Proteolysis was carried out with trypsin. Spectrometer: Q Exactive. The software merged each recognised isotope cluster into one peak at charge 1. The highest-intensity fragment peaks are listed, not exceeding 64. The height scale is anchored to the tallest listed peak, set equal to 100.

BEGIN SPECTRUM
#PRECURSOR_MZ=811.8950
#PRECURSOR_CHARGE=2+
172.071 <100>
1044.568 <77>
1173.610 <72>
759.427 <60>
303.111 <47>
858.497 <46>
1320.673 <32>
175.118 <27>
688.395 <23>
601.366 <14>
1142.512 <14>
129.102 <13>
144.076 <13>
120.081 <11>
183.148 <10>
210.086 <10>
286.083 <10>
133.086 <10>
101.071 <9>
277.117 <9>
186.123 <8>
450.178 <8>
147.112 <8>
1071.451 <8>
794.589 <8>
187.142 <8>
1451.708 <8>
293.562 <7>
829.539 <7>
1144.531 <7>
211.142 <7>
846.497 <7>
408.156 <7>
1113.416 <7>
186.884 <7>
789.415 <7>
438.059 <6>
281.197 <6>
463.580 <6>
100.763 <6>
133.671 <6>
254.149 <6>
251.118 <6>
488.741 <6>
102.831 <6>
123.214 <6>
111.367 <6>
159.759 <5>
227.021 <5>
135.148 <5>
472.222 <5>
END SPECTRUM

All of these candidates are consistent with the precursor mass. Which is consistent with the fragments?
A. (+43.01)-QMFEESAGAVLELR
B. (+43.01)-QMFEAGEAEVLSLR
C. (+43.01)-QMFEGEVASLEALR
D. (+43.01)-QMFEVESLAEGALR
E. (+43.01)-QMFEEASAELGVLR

C
Matched ions (b and y): 8 for A, 8 for B, 12 for C, 8 for D and 8 for E.

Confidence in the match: 90%
Peak labels: 101.07: Imm-Q, 120.08: Imm-F, 144.08: a(1)+, 172.07: b(1)+, 175.12: y(1)+, 277.12: int FE, 286.08: b(2)-NH3+, 303.11: b(2)+, 408.16: int MFE, 450.18: b(3)+, 601.37: y(5)+, 688.40: y(6)+, 759.43: y(7)+, 858.50: y(8)+, 1044.57: y(10)+, 1173.61: y(11)+, 1320.67: y(12)+, 1451.71: y(13)+